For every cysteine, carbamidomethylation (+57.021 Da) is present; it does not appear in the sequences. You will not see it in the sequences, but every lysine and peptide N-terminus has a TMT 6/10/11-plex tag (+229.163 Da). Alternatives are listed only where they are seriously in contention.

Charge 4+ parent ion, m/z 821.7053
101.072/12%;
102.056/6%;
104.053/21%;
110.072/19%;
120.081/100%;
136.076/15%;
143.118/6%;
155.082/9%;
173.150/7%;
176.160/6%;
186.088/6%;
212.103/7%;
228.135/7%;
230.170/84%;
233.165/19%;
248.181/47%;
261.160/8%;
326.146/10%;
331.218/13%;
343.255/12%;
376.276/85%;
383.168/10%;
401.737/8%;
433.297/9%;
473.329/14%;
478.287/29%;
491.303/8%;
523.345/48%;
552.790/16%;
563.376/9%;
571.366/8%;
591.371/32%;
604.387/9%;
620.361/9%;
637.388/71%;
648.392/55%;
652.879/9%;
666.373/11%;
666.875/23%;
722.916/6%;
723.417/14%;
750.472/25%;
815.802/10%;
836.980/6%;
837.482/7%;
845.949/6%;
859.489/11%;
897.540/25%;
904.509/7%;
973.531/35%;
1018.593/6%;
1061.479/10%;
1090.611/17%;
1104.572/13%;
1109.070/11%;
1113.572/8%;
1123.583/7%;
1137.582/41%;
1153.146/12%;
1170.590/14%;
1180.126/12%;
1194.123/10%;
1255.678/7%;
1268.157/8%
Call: TFIGPGGNMPGYLRPETAQGIFLNFK (0.99)
Mods: only the fixed ones; Precursor error: +8.9 ppm; Matched intensity: 71%; Bonds covered: 15 of 25; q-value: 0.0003; Protein match: Glycine--tRNA ligase (GARS1, P41250); Protein positions: 284-309; Order not shown by the fragments: P5-G7, P10-R14, P15-Q19
Marked peaks:
* 376.276 = y1
* 523.345 = y2
* 637.388 = y3
* 750.472 = y4
* 897.540 = y5
* 1090.611 = y17^2
* 331.218 = b1
* 478.287 = b2
* 591.371 = b3
* 648.392 = b4
* 859.489 = b7
* 973.531 = b8
* 1104.572 = b9
* 845.949 = b14^2
* 1109.070 = b19^2
* 1137.582 = b20^2
* 1194.123 = b21^2
* 620.361 = y3-NH3
* 563.376 = a3
* 155.082 = int. GP
* 186.088 = int. QG
* 212.103 = int. GPG
* 228.135 = int. LN
* 233.165 = int. FI-CO
* 261.160 = int. FI
* 326.146 = int. PGGN
* 101.072 = imm. Q
* 102.056 = imm. E
* 104.053 = imm. M
* 120.081 = imm. F
* 136.076 = imm. Y
* 230.170 = intact tag

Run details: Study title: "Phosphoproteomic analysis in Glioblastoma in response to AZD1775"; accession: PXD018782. Organism: Homo sapiens. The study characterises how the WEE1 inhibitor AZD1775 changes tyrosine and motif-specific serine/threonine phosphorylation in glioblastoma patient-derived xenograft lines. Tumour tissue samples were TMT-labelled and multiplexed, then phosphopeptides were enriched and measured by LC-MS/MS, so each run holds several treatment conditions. Cleaved with trypsin. Method used for fragmentation: HCD.